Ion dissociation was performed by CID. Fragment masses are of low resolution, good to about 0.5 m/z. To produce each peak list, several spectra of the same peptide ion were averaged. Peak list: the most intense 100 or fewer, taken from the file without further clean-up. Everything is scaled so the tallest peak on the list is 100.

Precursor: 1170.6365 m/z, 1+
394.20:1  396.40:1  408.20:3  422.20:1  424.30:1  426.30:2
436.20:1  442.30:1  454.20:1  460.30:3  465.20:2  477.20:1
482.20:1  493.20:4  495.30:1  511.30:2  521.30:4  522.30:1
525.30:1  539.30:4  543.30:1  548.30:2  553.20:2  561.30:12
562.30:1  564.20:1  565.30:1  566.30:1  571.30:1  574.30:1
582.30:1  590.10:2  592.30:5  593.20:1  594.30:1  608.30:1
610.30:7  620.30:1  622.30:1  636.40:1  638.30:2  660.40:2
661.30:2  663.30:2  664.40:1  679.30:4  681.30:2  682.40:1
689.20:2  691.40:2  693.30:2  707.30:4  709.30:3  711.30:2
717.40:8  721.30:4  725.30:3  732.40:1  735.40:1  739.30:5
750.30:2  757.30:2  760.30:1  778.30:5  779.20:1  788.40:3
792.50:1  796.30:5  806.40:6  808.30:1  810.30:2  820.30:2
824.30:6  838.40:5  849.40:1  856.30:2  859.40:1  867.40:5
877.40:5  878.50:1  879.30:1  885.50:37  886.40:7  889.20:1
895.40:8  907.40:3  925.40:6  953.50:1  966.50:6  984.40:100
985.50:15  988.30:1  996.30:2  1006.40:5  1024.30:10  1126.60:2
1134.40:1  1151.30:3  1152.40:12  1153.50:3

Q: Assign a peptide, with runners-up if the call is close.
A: ADVPAGVTLAEK
Match confidence: confident
Lower-ranked matches: none in contention

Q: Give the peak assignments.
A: 561.30: y5, 717.40: y7, 885.50: y9, 984.40: y10, 1024.30: b11, 493.20: b6-18, 592.30: b7-18, 693.30: b8-18, 806.40: b9-18, 877.40: b10-18, 562.30: y5 M+1, 593.20: b7-18 M+1, 878.50: b10-18 M+1, 886.40: y9 M+1, 985.50: y10 M+1

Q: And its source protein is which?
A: Periplasmic oligopeptide-binding protein OppA (oppA, P23843), residues 27 to 38.

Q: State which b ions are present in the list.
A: b11.